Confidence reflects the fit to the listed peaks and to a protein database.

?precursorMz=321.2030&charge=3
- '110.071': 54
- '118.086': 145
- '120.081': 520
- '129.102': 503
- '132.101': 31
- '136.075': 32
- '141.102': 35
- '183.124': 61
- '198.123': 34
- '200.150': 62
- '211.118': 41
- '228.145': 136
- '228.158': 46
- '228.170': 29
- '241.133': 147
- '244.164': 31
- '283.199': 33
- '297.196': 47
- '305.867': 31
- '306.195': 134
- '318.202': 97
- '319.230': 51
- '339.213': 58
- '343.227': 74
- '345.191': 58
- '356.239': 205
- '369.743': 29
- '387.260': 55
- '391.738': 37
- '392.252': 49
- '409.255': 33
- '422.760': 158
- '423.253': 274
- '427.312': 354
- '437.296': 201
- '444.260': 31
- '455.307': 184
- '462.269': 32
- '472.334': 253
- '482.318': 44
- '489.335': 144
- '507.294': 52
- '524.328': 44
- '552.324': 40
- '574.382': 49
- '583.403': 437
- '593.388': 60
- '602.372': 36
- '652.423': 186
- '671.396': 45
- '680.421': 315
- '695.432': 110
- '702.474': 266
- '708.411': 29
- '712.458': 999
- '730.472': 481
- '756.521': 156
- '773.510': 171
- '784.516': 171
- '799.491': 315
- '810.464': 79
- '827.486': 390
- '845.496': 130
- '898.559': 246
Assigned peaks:
| m/z | ion |
|---|---|
| 118.086 | y1 |
| 507.294 | y4 |
| 228.145 | b2 |
| 356.239 | b3 |
| 455.307 | b4 |
| 228.158 | b4++ |
| 583.403 | b5 |
| 730.472 | b6 |
| 422.760 | b7++ |
| 211.118 | b2-NH3 |
| 339.213 | b3-NH3 |
| 437.296 | b4-H2O |
| 283.199 | b5-H2O++ |
| 712.458 | b6-H2O |
| 827.486 | b7-NH3 |
| 200.150 | a2 |
| 427.312 | a4 |
| 702.474 | a6 |
| 228.170 | KV internal |
| 120.081 | imm F |
Plausible peptides:
- RAKVKFNV [99%]
Calculated monoisotopic mass: 960.5869 Da
Explained intensity: 51%
Backbone bonds with an ion: 6 of 7
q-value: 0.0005
Taxon: Homo sapiens
Precursor neutral mass: 960.587 Da
Order taken from the database: R1-A2

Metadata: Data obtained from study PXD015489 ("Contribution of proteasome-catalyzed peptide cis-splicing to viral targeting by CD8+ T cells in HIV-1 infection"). Taxon: Homo sapiens. Conditions of this sample: strain: C8166; material: T cell line cells; treatment: uninfected; extract: HLA class I-bound peptides (W6/32 immunoprecipitation). The peptides were analyzed without enzymatic digestion. Measured on Orbitrap Fusion Lumos.